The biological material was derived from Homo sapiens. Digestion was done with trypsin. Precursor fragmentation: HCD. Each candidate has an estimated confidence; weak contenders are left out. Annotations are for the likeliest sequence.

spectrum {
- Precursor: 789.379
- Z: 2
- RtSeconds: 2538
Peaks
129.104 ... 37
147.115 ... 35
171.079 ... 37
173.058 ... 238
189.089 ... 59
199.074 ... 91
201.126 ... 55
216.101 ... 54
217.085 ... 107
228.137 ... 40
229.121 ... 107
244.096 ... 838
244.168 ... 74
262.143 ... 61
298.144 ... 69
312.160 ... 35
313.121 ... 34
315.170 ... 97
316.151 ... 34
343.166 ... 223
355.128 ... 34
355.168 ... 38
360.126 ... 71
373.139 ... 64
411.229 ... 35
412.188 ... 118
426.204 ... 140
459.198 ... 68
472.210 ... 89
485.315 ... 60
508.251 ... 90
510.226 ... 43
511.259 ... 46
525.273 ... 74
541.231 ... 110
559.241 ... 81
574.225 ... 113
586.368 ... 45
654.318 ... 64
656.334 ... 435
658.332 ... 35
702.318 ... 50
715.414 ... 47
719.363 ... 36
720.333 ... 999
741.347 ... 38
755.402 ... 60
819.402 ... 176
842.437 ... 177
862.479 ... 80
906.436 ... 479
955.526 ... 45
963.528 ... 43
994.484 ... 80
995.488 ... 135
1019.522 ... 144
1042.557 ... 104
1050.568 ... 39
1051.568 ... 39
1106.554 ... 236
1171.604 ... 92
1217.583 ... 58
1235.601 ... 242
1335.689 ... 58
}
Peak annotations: 147.115 is y_1; 262.143 is y_2; 508.251 is y_4; 720.333 is y_6; 819.402 is y_7; 906.436 is y_8; 1019.522 is y_9; 1106.554 is y_10; 1235.601 is y_11; 173.058 is b_2; 244.096 is b_3; 343.166 is b_4; 472.210 is b_5; 559.241 is b_6; 129.104 is y_1-H2O; 656.334 is y_6-CH4SO; 702.318 is y_6-H2O; 755.402 is y_7-CH4SO; 842.437 is y_8-CH4SO; 955.526 is y_9-CH4SO; 1042.557 is y_10-CH4SO; 1171.604 is y_11-CH4SO; 1217.583 is y_11-H2O; 541.231 is b_6-H2O; 654.318 is b_7-H2O; 741.347 is b_8-H2O; 216.101 is a_3; 315.170 is a_4; 189.089 is internal ES-CO; 199.074 is internal ES-H2O; 201.126 is internal SI; 217.085 is internal ES; 228.137 is internal GAV; 229.121 is internal VE; 312.160 is internal VPD; 360.126 is internal PDM(+15.99); 459.198 is internal VPDM(+15.99); 574.225 is internal PDM(+15.99)VD
Suggested sequence: DGAVESISVPDM(+15.99)VDK
P(correct): 99%
Could also be: nothing close
Elemental formula: C65H108N16O27S
Bonds covered: 11 of 14
Source protein: Bone marrow proteoglycan (PRG2, P13727)
Organism: Homo sapiens
Neutral mass: 1576.743 Da